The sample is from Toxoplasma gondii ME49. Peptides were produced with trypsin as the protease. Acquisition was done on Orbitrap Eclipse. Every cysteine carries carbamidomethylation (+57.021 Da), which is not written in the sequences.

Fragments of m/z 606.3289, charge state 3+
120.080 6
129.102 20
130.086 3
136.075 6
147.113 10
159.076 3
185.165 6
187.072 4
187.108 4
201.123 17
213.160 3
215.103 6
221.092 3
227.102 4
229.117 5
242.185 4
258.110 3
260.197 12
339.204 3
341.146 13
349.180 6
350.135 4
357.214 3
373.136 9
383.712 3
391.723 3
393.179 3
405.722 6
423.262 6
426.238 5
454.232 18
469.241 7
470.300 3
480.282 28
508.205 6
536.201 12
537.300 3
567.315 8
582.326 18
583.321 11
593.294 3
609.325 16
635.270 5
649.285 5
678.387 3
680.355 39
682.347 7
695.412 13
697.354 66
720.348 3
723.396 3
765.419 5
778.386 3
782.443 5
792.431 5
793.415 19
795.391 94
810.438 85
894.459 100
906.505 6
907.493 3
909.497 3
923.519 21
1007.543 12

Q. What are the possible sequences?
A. DLKPENLLVDAEGYLK (firm)

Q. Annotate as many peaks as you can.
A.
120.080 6 ?
129.102 20 y1-H2O
130.086 3 y1-NH3
136.075 6 imm Y
147.113 10 y1
159.076 3 DA-CO internal
185.165 6 LV-CO internal
187.072 4 DA internal
187.108 4 VD-CO internal
201.123 17 a2
213.160 3 LV internal
215.103 6 VD internal
221.092 3 GY internal
227.102 4 PE internal
229.117 5 b2
242.185 4 y2-H2O
258.110 3 AEG internal
260.197 12 y2
339.204 3 b3-H2O
341.146 13 PEN internal
349.180 6 b6^2+
350.135 4 EGY internal
357.214 3 b3
373.136 9 DAEG internal
383.712 3 ?
391.723 3 ?
393.179 3 ?
405.722 6 b7^2+
423.262 6 y3
426.238 5 ?
454.232 18 PENL internal
469.241 7 KPEN internal
470.300 3 ?
480.282 28 y4
508.205 6 ?
536.201 12 ?
537.300 3 ?
567.315 8 PENLL internal
582.326 18 ?
583.321 11 ?
593.294 3 ?
609.325 16 y5
635.270 5 ?
649.285 5 ?
678.387 3 ?
680.355 39 y6
682.347 7 ?
695.412 13 ?
697.354 66 b6
720.348 3 ?
723.396 3 ?
765.419 5 ?
778.386 3 ?
782.443 5 a7
792.431 5 b7-H2O
793.415 19 b7-NH3
795.391 94 y7
810.438 85 b7
894.459 100 y8
906.505 6 b8-NH3
907.493 3 ?
909.497 3 ?
923.519 21 b8
1007.543 12 y9

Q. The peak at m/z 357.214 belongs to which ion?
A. m/z 357.214, ion b3, the first 3 residues (DLK), charge 1+.